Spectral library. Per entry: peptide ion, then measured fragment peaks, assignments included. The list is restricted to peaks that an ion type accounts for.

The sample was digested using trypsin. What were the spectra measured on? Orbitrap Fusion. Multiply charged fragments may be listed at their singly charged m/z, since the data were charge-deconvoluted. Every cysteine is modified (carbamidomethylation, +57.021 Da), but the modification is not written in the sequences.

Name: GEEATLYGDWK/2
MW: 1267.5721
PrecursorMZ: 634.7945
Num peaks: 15
102.055 27 E immonium
129.103 88 y1-H2O
130.087 15 y1-NH3
136.076 92 Y immonium
147.113 32 y1
159.077 69 a2
159.091 19 W immonium
173.093 10 internal AT
187.071 100 b2
316.168 10 y2-NH3
333.193 60 y2
505.241 26 y4
668.302 36 y5
781.379 18 y6
882.429 21 y7
How sure: 99%